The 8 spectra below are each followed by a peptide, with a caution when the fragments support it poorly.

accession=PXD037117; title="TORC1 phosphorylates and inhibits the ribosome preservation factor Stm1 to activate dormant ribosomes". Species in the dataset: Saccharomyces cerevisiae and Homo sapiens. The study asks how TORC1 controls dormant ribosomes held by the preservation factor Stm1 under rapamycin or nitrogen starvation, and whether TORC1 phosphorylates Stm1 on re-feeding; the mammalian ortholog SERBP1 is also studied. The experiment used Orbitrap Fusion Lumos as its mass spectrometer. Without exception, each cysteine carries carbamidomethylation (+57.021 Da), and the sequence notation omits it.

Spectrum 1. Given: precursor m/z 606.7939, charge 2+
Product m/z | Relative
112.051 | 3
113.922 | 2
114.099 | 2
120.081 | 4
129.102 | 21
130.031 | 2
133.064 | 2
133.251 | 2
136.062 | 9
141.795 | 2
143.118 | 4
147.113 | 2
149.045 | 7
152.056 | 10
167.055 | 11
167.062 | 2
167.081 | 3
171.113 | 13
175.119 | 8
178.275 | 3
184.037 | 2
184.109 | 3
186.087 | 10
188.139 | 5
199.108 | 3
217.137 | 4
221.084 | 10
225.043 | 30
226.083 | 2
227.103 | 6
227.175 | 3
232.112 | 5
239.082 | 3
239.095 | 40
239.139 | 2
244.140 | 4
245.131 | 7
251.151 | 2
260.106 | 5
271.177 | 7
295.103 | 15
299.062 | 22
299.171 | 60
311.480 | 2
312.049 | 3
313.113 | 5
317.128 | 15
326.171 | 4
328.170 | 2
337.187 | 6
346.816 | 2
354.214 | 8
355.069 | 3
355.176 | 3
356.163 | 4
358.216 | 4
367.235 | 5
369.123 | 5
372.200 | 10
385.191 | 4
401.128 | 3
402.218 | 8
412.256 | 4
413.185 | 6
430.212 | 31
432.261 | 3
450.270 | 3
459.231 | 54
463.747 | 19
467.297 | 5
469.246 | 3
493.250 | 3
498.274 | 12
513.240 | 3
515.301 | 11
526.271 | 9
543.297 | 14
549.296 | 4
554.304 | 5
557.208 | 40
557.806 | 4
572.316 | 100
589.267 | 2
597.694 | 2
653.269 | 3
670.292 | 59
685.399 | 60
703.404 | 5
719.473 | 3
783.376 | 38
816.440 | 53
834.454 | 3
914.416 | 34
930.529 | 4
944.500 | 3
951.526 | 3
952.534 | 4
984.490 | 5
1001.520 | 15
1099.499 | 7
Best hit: LGQMIISQS[+79.9663]R (confidence 85%); LGQMIIS[+79.9663]QSR (confidence 15%)
Positional isomers that this scan does not fully resolve.
Measured neutral mass: 1211.573 Da
Assignments, assuming the first:
y5-H3PO4	572.316
y6-H3PO4	685.399
b3	299.171
y5	670.292
y4-H3PO4	459.231
y7-H3PO4	816.440
y4	557.208
y6	783.376
y7	914.416
b4	430.212
y9-H3PO4	1001.520
int. GQM	317.128
b5	543.297
b2	171.113
a5	515.301
int. GQ	186.087
y3-H3PO4	372.200
b5-NH3	526.271
a4	402.218
y1	175.119
y9	1099.499
int. MI	245.131
a3	271.177
b4-NH3	413.185
int. QM	260.106
int. QM-CO	232.112
precursor-H3PO4++	557.806
int. MII	358.216
int. MI-CO	217.137
y2-H3PO4	244.140
a2	143.118
y5-NH3	653.269
int. II	227.175
y8-H3PO4	944.500

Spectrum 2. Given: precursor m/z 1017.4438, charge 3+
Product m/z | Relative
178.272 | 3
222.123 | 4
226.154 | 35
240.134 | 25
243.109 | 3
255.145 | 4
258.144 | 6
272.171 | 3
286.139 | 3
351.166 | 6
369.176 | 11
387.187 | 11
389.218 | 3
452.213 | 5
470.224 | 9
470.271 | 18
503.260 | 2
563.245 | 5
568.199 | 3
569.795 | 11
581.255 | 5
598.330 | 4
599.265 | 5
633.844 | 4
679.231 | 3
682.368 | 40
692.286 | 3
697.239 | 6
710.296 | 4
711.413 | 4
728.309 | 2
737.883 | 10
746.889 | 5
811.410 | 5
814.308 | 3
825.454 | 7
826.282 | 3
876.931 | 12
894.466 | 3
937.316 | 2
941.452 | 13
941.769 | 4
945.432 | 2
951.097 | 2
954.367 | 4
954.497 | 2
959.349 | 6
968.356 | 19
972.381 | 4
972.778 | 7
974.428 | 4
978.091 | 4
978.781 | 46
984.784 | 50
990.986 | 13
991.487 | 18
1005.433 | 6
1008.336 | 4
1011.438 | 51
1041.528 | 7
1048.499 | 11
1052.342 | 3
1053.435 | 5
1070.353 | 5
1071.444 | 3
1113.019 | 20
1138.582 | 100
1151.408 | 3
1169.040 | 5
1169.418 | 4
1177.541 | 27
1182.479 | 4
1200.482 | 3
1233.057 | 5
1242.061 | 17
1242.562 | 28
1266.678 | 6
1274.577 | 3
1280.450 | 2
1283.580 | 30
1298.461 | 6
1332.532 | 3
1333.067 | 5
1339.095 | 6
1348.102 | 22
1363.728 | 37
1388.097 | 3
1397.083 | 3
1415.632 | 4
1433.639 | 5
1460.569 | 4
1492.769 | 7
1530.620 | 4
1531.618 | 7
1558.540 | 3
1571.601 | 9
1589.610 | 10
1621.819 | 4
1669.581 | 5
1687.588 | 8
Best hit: EKET[+79.9663]EEEDVEMEEPKPSENLQPTPR (confidence 99%)
Measured neutral mass: 3049.310 Da
Assignments:
y10	1138.582
precursor-H2O+++	1011.438
precursor-H3PO4+++	984.784
y12++	682.368
y12	1363.728
int. PK	226.154
y22-H3PO4++	1283.580
y21++ M+1	1242.562
y20++	1177.541
b2-H2O	240.134
y23-H3PO4++	1348.102
y19++	1113.019
y4	470.271
y17++ M+1	991.487
y21++	1242.061
y17++	990.986
y16++	941.452
y15++	876.931
b3	387.187
b3-H2O	369.176
y18++	1048.499
y10++	569.795
b13-H3PO4	1589.610
y13-H2O++	737.883
b4-H3PO4	470.224
b13	1687.588
y13	1492.769
y7	825.454
y9	1041.528
b2	258.144
b10	1298.461
b5	697.239
y11	1266.678
y13++	746.889
b13-H2O	1669.581
y14++	811.410
b8	1070.353
b5-H3PO4	599.265
y21-H2O++	1233.057
y24+++	974.428
b12-H3PO4	1460.569
y14	1621.819
y2-NH3	255.145
b8-H3PO4	972.381
y5	598.330
b9	1169.418
y6	711.413
y11++	633.844
b12	1558.540
b9-H3PO4	1071.444
y2	272.171
y23++	1397.083
b10-H3PO4	1200.482
b4	568.199
b6	826.282
b8-H2O	1052.342
b9-H2O	1151.408
y23-H2O++	1388.097
b5-H2O	679.231
b6-H3PO4	728.309
y8	954.497
b7-H2O	937.316
b10-H2O	1280.450

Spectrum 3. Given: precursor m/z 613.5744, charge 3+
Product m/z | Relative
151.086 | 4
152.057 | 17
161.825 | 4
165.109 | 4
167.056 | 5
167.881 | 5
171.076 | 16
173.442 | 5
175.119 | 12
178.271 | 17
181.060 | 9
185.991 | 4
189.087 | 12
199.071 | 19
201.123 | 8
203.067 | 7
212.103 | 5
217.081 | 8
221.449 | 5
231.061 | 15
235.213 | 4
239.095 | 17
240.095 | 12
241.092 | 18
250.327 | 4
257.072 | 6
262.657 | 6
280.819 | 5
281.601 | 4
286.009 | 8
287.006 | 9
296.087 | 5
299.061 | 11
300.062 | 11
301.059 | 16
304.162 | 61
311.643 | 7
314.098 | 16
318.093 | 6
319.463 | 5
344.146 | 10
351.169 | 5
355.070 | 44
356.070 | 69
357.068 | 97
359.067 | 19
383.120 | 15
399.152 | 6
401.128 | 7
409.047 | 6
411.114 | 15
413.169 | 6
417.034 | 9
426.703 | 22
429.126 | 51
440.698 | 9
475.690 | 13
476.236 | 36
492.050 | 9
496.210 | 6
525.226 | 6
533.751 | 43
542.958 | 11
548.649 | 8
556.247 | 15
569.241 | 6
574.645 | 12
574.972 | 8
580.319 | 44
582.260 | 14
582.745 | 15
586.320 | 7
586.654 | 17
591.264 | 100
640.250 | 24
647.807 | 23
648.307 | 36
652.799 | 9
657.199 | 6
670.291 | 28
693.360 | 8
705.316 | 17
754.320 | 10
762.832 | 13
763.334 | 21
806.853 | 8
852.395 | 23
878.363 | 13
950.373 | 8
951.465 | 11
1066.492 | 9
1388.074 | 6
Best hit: ESDDLDDVS[+79.9663]LNHDER (confidence 99%)
Measured neutral mass: 1837.701 Da
Assignments:
y10-H3PO4++	591.264
y2	304.162
b4-H2O	429.126
y9-H3PO4++	533.751
y11-H3PO4++ M+1	648.307
y8-H3PO4++	476.236
y5	670.291
y10++	640.250
y7-H3PO4	852.395
y11-H3PO4++	647.807
y7-H3PO4++	426.703
y13-H3PO4++ M+1	763.334
b2-H2O	199.071
y12-H3PO4++	705.316
b3-H2O	314.098
y9++	582.745
y4	556.247
int. DD	231.061
y7++	475.690
y13-H3PO4++	762.832
a2	189.087
y1	175.119
y8-H3PO4	951.465
int. DDL	344.146
y9-H3PO4	1066.492
y7	950.373
b2	217.081
int. SD	203.067
y8++	525.226
int. SDD	318.093

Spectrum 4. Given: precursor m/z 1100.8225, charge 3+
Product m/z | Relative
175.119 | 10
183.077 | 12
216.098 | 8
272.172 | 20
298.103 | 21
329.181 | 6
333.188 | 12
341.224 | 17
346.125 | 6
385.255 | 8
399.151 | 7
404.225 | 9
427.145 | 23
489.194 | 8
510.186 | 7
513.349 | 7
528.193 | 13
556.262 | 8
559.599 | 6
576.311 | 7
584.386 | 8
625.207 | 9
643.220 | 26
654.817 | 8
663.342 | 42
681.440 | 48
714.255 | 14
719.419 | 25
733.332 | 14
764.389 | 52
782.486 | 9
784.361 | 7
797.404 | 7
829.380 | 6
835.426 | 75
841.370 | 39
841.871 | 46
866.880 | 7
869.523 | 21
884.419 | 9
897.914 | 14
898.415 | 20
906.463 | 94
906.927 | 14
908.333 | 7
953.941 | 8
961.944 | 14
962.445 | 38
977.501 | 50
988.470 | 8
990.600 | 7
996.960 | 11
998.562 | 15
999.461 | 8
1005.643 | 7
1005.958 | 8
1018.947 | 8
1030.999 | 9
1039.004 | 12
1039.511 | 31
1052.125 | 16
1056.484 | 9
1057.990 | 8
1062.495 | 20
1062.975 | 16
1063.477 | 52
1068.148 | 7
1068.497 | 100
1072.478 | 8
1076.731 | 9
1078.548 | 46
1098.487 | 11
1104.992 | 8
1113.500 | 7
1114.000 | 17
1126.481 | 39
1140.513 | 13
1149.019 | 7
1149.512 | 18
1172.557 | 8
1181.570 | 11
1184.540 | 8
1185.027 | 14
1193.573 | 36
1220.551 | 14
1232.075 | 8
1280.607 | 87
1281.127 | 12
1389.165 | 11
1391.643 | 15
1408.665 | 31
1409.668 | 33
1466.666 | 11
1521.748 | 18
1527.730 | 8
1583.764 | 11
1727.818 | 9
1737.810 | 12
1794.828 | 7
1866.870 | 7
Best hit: [+42.0106]-S[+79.9663]ADETDAKFHPLETDLQSDTAAATSTAAASR (confidence 98%)
Measured neutral mass: 3299.446 Da
Assignments:
y10	906.463
y14	1280.607
y9	835.426
y8	764.389
y11	977.501
b15-H3PO4++ M+1	841.871
y12	1078.548
y7	663.342
b15-H3PO4++	841.370
b10-H3PO4	1126.481
y13	1193.573
y15 M+1	1409.668
y15	1408.665
b6-H3PO4	643.220
b4-H3PO4	427.145
b3-H3PO4	298.103
b16-H3PO4++ M+1	898.415
y16	1521.748
b21-H3PO4++ M+1	1149.512
b20-H3PO4++ M+1	1114.000
b19-H3PO4++	1062.975
y15-NH3	1391.643
b13-H3PO4++	733.332
b7-H3PO4	714.255
b22-H3PO4++ M+1	1185.027
b16-H3PO4++	897.914
b17-H3PO4++	961.944
b5-H3PO4	528.193
y21++	1039.004
b2-H3PO4	183.077
y18	1737.810
y3	333.188
y1	175.119
y4	404.225
int. QS	216.098
y23-NH3++	1172.557
b22-H3PO4++	1184.540
int. PLETD	556.262
b20-H3PO4++	1113.500
y19	1866.870
y6	576.311
b16-H3PO4	1794.828
b21-H3PO4++	1149.019
int. LQS	329.181
int. DET	346.125

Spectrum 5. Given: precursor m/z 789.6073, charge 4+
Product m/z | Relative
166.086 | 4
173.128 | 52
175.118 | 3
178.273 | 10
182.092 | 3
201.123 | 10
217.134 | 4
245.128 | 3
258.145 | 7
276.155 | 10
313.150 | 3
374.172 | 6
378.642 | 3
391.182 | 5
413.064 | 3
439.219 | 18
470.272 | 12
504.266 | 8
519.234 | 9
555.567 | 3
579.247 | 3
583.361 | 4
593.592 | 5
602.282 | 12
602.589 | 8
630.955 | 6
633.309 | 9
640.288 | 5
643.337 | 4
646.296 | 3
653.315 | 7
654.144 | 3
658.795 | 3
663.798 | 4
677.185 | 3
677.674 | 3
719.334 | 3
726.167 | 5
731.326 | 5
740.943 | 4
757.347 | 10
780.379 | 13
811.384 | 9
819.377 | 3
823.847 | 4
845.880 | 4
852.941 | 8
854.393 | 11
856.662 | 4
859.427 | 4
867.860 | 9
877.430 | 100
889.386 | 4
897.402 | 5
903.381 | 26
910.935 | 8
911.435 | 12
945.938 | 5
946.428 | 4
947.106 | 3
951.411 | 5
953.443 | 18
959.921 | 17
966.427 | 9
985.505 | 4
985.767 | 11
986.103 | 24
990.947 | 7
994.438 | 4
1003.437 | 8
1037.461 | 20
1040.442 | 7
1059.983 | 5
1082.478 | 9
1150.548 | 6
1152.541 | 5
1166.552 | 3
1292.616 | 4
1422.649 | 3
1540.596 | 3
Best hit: SIPEEQREQS[+79.9663]PNKMEAALCPFELDEK (confidence 95%)
Measured neutral mass: 3154.400 Da
Assignments:
y7	877.430
a2	173.128
y24+++ M+1	986.103
y8	1037.461
y7++	439.219
y6	780.379
int. PFELD	602.282
y24+++	985.767
b2	201.123
y2	276.155
y8++	519.234
y5	633.309
y4	504.266
b17++	1003.437
y2-H2O	258.145
y9	1150.548
int. PFE	374.172
int. PFELDE	731.326
y3	391.182
b18++	1059.983
int. PF-CO	217.134
b17-H2O++	994.438
y11	1292.616
y7-H2O	859.427
b10-H3PO4	1166.552
int. PF	245.128

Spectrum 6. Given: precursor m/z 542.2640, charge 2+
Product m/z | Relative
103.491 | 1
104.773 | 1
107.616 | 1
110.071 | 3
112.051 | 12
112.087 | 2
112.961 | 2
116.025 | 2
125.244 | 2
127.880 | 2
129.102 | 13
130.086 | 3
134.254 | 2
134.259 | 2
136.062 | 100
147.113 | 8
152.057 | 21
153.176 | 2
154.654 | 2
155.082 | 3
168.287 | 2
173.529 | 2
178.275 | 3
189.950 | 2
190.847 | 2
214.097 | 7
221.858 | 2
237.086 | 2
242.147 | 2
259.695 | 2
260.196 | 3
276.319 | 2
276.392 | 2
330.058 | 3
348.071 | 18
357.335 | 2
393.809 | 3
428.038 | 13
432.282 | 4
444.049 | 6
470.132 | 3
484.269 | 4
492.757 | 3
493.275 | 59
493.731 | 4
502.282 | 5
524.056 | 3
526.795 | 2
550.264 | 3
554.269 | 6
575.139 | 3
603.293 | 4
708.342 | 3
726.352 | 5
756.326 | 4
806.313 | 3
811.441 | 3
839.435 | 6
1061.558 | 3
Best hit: no peptide assigned
Measured neutral mass: 1082.513 Da

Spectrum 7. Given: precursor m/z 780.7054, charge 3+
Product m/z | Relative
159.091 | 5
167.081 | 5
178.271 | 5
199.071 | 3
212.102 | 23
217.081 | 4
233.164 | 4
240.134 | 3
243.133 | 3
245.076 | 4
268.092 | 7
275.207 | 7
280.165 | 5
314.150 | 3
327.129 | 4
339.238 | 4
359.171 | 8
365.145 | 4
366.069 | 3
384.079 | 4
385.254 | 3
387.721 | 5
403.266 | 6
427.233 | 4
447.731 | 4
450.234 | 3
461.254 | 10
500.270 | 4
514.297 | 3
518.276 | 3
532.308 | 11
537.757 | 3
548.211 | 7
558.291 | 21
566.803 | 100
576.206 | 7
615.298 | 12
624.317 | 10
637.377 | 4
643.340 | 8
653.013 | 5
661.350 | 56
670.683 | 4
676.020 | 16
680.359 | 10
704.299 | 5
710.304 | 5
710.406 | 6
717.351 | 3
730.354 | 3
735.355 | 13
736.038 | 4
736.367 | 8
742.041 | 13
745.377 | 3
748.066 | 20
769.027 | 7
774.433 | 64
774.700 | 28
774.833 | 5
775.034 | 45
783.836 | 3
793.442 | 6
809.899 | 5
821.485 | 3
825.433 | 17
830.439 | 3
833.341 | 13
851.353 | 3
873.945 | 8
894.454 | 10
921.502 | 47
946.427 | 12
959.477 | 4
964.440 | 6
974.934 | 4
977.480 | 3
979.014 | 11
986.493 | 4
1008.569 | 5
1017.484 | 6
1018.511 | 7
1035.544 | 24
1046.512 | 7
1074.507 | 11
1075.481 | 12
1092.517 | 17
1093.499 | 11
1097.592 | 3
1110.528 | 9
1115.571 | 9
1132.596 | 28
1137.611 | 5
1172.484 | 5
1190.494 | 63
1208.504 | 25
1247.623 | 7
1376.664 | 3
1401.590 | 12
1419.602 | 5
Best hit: ESS[+79.9663]PLKELEDPNFIEEQKK (confidence 95%); ES[+79.9663]SPLKELEDPNFIEEQKK (confidence 5%)
Positional isomers that this scan does not fully resolve.
Measured neutral mass: 2339.094 Da
Assignments, assuming the first:
y9++	566.803
y6	774.433
b10-H2O	1190.494
y5	661.350
y7	921.502
precursor-NH3+++	775.034
precursor-H2O+++	774.700
y9	1132.596
b10	1208.504
y8	1035.544
int. PN	212.102
y9-NH3++	558.291
b7-H2O	833.341
b8-H2O	946.427
b12-H2O	1401.590
y16++	979.014
y4	532.308
y10++	624.317
y7++	461.254
b10-H3PO4	1110.528
y9-NH3	1115.571
y5-H2O	643.340
y14++	873.945
y12-H2O++	736.367
int. PNF	359.171
y2	275.207
y8-NH3	1018.511
b5-H2O	576.206
y10	1247.623
int. PLKELE	710.406
y3	403.266
b8	964.440
b12++	710.304
y16+++	653.013
y6++	387.721
b13-H2O++	774.833
b12	1419.602
y13++	809.899
b6-H2O	704.299
int. PLK	339.238
int. DPN	327.129
b3	384.079
b2	217.081
int. KELE	500.270
int. ED	245.076
b7	851.353
y8++	518.276
y12++	745.377
y11	1376.664
b13++	783.836
b3-H2O	366.069
y3-H2O	385.254
b2-H2O	199.071
y4-H2O	514.297
int. EL	243.133

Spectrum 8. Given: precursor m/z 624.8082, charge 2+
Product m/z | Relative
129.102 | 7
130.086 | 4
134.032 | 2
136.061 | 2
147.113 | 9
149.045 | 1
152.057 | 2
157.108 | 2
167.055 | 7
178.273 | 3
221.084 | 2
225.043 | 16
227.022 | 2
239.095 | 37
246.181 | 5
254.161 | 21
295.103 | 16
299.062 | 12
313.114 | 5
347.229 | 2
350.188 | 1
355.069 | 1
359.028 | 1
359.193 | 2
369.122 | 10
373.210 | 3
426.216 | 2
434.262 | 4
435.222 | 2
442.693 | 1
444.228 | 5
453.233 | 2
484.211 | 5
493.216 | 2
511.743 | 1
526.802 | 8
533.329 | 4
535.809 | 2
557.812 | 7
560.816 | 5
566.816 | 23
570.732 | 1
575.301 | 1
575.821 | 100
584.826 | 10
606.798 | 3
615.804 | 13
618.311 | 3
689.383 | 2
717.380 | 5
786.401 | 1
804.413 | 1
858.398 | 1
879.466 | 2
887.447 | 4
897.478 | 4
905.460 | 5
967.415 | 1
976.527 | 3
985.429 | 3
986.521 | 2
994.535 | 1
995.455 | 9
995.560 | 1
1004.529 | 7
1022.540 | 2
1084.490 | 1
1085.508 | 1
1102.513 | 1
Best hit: RPHAS[+79.9663]SVSTVK (confidence 55%); RPHASS[+79.9663]VSTVK (confidence 45%)
Positional isomers that this scan does not fully resolve.
Measured neutral mass: 1247.602 Da
Assignments, assuming the first:
precursor-H3PO4++	575.821
b2	254.161
precursor-H2O++	615.804
y1	147.113
y9	995.455
b10-H3PO4	1004.529
y1-H2O	129.102
y2	246.181
b7-H3PO4	717.380
b9-H3PO4	905.460
y9-H3PO4	897.478
y4	434.262
y1-NH3	130.086
y5	533.329
b3-H2O	373.210
b6-H3PO4	618.311
b9-H2O	985.429
y3	347.229
b9-H2O++	493.216
y7-H3PO4	689.383
b7-H3PO4++	359.193
b9-H3PO4++	453.233
y10-H3PO4	994.535
b10	1102.513
b10-H2O	1084.490
y8	858.398
b8-H3PO4	804.413
b8-H2O++	442.693
b10-H2O M+1	1085.508